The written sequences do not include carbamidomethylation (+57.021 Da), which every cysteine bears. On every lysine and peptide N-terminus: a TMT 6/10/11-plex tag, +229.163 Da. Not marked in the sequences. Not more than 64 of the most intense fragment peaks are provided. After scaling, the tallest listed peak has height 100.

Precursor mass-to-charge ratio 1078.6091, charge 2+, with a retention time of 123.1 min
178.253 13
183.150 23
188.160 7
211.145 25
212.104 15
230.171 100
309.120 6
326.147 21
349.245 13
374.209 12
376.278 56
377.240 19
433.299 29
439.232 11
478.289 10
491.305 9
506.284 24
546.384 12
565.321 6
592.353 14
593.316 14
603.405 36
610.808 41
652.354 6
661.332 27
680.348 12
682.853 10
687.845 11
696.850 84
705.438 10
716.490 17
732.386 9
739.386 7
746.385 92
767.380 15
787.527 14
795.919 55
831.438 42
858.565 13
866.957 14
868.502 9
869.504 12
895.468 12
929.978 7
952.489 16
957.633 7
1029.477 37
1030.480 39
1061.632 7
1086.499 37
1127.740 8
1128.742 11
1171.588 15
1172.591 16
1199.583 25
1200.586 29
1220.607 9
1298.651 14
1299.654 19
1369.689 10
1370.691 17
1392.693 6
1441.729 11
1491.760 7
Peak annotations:
| m/z | ion |
|---|---|
| 376.28 | y(1) +K |
| 433.30 | y(2) +G |
| 546.38 | y(3) +L |
| 603.41 | y(4) +G |
| 716.49 | y(5) +I |
| 787.53 | y(6) +A |
| 858.57 | y(7) +A |
| 957.63 | y(8) +V |
| 1127.74 | y(10) +GL |
| 377.24 | b(1) +F |
| 506.28 | b(2) +E |
| 593.32 | b(3) +S |
| 680.35 | b(4) +S |
| 767.38 | b(5) +S |
| 1029.48 | b(7) +FD |
| 1086.50 | b(8) +G |
| 1199.58 | b(9) +L |
| 1298.65 | b(10) +V |
| 1369.69 | b(11) +A |
| 349.25 | a(1) |
| 478.29 | a(2) |
| 565.32 | a(3) |
| 652.35 | a(4) |
| 739.39 | a(5) |
| 1171.59 | a(9) |
| 230.17 | intact tag |
| 1030.48 | b(7) iso1 |
| 1172.59 | a(9) iso1 |
| 1200.59 | b(9) iso1 |
| 1299.65 | b(10) iso1 |
| 1370.69 | b(11) iso1 |
First choice: FESSSFDGLVAAIGLGK
Reliability: confident, 99%
Lower-ranked matches: nothing close
Elemental formula: C93[13C]8H160N20[15N]2O29
Precursor error: +4.9 ppm
Backbone bonds with an ion: 15 of 16
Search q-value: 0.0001
Species: Desulfitobacterium hafniense
Measured neutral mass: 2155.204 Da
Order not shown by the fragments: F6-D7

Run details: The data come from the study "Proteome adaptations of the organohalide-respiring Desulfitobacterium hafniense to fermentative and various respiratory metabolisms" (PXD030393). The sample was taken from Desulfitobacterium hafniense DCB-2. Sample details: strain: DCB-2; material: cells; extract: OFF-Gel peptide fraction; fraction: 01. The sample was digested using trypsin. MS2 spectra: HCD, acquired on Orbitrap Fusion Lumos.